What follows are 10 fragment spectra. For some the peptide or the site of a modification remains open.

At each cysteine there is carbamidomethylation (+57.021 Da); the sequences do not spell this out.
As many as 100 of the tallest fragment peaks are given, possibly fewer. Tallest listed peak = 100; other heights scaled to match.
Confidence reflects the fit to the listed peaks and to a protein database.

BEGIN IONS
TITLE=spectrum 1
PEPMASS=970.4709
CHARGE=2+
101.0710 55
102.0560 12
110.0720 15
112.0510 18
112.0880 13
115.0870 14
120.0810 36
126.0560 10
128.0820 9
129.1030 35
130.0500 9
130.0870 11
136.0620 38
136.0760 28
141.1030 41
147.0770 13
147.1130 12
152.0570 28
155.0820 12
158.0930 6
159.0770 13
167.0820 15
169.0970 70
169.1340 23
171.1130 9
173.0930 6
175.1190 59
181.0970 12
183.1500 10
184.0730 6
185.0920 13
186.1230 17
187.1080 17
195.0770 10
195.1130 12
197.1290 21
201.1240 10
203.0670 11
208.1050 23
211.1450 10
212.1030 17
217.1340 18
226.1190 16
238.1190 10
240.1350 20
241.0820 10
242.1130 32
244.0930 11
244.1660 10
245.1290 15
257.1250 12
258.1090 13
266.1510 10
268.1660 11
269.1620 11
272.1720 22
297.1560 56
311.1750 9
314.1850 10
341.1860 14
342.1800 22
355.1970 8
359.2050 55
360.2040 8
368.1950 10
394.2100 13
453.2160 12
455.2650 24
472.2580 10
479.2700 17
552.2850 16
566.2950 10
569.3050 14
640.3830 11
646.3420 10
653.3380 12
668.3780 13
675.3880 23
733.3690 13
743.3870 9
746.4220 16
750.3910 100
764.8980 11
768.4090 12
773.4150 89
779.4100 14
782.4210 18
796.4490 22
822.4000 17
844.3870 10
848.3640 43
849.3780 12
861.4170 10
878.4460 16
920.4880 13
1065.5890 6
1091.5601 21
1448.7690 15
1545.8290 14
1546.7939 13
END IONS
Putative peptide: no confident match

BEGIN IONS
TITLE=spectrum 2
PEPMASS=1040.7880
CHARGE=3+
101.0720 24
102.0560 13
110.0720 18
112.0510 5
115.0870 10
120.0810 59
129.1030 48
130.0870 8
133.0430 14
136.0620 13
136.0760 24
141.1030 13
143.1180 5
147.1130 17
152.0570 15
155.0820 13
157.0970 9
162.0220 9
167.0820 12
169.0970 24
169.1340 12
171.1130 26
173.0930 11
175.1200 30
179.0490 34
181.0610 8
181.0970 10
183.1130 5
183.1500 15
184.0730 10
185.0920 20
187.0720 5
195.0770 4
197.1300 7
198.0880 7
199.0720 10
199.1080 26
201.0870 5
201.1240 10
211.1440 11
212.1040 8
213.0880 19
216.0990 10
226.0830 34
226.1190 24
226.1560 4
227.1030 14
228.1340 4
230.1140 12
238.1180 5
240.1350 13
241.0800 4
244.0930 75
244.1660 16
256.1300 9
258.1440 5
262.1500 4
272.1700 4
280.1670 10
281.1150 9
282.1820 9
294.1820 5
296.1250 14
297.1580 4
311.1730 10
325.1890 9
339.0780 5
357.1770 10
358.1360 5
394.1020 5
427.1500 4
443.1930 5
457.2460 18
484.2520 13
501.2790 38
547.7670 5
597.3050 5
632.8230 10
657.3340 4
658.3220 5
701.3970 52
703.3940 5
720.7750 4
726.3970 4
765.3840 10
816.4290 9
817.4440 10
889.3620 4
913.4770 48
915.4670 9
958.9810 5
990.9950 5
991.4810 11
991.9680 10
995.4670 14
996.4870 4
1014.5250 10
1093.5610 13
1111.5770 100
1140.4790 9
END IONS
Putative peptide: no peptide assigned

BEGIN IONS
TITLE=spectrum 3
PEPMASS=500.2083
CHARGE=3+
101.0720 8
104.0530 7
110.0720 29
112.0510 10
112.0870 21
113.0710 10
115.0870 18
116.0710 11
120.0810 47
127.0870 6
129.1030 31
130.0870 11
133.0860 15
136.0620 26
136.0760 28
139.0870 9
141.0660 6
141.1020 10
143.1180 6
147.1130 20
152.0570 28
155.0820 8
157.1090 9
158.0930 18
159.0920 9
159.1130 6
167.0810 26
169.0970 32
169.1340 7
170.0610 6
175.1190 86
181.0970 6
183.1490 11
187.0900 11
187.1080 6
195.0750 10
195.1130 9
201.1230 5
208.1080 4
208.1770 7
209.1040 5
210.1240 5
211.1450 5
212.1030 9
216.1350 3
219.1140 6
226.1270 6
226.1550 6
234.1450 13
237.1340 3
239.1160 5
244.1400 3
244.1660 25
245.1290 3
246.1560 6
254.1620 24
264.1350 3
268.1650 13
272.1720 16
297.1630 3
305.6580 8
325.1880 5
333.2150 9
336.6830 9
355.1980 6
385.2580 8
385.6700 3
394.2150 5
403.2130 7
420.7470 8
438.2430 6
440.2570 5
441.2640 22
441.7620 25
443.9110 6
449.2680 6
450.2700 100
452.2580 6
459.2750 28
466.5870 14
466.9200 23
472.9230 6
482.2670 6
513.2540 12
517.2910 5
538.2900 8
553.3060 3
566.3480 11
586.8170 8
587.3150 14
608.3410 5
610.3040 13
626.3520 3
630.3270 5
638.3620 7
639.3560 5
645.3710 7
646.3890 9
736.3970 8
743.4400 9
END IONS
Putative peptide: AS(+79.97)PYQDFPGGHSR [35%]; alternatively ASPY(+79.97)QDFPGGHSR [5%]; alternatively something unlisted [60%]
The site of the modification is ambiguous.
Fragment ions for the leading candidate: 175.1190 = y1, 120.0810 = immonium F, 110.0720 = immonium H, 136.0760 = immonium Y, 112.0870 = immonium R-NH3, 158.0930 = y1-NH3, 610.3040 = y6, 513.2540 = y5, 157.1090 = y1-H2O, 212.1030 = int(PGG), 305.6580 = y6++, 101.0720 = immonium Q, 141.0660 = b2-H3PO4, 244.1400 = y2-H2O, 245.1290 = y2-NH3

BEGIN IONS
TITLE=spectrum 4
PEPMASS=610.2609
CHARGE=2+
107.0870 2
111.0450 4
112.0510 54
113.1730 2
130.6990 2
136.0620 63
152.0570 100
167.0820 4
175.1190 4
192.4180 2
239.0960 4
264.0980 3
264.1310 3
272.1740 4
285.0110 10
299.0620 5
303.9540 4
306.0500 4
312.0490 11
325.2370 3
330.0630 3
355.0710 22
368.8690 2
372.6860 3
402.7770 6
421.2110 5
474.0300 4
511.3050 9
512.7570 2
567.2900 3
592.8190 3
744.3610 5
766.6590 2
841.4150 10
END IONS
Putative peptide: no peptide assigned

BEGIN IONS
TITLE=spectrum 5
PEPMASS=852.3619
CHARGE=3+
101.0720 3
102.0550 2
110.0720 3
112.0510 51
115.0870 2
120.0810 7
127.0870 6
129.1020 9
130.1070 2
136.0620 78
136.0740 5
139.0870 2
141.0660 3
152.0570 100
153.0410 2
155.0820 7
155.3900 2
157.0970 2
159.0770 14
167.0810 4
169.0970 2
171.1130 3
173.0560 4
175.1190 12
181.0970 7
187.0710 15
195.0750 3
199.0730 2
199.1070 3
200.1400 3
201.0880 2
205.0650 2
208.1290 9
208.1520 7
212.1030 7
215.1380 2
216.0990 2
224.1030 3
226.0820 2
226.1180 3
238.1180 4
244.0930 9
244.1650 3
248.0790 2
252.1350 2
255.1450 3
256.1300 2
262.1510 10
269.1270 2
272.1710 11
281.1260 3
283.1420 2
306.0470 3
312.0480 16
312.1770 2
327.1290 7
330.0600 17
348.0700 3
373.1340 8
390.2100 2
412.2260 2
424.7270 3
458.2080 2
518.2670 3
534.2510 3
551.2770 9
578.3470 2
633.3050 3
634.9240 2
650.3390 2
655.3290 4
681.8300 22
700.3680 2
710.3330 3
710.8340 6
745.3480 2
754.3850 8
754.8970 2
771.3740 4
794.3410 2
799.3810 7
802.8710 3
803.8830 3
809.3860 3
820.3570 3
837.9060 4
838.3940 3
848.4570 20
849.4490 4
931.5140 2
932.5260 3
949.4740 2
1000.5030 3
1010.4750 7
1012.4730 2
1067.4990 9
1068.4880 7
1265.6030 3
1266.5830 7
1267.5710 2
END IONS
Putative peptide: none found

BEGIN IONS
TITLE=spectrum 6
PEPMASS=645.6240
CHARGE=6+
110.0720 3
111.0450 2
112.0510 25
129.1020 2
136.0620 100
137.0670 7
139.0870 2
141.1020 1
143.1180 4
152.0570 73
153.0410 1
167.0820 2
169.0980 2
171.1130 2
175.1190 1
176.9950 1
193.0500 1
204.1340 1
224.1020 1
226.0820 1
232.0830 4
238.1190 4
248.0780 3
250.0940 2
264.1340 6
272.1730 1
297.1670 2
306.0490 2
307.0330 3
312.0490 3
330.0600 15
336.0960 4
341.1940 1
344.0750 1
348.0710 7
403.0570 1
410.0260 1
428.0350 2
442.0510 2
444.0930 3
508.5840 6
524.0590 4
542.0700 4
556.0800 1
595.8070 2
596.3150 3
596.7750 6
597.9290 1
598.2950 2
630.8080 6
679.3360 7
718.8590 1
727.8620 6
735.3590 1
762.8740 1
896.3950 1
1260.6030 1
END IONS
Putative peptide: no peptide assigned

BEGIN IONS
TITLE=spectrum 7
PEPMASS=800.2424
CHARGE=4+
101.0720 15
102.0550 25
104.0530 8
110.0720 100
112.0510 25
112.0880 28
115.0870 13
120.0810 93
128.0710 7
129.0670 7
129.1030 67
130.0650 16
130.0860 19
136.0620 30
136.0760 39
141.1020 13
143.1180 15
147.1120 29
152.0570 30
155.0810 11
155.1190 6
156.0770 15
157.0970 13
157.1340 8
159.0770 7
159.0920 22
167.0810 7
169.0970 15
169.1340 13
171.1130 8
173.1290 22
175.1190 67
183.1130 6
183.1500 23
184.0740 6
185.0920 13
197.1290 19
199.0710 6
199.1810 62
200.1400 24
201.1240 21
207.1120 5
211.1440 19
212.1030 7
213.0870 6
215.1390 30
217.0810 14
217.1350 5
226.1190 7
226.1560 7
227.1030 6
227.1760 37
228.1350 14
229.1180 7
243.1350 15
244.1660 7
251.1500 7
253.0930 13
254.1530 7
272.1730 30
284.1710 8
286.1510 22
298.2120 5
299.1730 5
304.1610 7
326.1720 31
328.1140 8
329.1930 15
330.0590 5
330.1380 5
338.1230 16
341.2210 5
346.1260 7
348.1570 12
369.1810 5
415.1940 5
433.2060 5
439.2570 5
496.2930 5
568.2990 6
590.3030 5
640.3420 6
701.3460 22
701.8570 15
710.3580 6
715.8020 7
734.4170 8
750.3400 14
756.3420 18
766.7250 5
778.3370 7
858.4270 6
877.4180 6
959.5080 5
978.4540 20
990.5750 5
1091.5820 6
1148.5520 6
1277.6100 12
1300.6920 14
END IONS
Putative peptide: no confident match

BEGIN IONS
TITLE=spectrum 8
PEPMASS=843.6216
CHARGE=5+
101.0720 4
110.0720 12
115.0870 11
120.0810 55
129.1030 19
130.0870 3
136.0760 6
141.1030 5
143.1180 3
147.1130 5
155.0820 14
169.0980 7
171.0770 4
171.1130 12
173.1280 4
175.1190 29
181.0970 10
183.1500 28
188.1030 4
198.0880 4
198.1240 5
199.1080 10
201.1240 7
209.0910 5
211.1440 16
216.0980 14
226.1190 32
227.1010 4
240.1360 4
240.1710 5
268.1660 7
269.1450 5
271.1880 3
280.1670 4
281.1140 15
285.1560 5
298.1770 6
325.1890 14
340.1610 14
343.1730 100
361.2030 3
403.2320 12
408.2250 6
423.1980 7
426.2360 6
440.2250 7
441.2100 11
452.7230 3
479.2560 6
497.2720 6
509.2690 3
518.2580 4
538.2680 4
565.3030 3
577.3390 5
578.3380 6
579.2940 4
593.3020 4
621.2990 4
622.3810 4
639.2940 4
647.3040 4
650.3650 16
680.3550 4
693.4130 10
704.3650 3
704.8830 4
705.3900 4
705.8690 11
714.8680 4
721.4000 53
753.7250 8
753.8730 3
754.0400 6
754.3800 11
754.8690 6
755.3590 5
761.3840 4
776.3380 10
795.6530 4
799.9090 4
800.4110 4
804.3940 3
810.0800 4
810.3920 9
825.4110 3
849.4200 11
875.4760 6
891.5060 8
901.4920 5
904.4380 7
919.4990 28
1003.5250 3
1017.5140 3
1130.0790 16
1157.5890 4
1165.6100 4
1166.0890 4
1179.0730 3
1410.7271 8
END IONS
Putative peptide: no confident match

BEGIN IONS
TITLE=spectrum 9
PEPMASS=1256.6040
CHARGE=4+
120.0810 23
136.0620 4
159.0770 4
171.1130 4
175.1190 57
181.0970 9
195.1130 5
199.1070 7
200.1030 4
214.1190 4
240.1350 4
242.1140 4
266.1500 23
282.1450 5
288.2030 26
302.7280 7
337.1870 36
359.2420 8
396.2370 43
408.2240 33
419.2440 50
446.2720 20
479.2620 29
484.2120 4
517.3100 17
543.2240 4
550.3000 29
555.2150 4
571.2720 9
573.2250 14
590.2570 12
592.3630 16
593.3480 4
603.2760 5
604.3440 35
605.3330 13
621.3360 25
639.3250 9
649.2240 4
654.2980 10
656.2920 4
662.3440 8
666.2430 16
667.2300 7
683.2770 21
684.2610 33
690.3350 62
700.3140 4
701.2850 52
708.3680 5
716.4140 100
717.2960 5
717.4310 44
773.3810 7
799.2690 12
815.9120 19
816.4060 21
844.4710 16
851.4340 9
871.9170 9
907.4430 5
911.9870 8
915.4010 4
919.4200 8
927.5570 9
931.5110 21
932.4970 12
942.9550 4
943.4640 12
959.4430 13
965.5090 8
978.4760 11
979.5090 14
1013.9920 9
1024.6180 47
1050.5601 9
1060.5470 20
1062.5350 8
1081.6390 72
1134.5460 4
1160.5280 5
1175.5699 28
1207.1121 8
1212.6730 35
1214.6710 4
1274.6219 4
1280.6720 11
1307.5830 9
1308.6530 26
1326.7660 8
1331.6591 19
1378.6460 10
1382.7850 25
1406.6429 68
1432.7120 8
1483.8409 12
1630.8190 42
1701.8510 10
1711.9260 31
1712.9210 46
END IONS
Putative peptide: none found

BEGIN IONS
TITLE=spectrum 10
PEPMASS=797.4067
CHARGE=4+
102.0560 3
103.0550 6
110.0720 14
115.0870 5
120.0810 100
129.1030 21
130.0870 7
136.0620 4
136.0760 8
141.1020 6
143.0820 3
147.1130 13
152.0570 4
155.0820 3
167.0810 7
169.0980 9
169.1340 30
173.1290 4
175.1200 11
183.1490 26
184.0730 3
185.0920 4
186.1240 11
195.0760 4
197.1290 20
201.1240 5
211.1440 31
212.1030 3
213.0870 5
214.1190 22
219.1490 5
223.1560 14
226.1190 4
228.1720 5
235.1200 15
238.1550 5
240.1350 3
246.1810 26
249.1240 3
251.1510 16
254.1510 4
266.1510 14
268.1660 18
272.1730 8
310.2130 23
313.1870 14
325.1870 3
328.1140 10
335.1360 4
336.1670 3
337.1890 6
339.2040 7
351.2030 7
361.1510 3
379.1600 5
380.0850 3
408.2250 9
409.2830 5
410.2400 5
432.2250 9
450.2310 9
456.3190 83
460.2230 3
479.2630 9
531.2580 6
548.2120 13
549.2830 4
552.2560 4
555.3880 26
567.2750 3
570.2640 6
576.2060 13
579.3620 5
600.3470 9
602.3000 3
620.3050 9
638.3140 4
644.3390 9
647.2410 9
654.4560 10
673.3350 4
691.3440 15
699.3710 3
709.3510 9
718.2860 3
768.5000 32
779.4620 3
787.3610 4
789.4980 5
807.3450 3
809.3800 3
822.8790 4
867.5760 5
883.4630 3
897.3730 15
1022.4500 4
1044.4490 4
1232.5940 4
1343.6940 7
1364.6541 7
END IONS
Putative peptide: not identified

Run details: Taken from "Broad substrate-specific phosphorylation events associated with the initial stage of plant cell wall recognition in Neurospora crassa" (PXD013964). This sample is of Neurospora crassa origin. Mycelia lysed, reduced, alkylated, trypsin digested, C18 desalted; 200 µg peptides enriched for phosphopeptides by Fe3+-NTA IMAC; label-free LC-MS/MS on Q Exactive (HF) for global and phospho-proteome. The protease here was trypsin.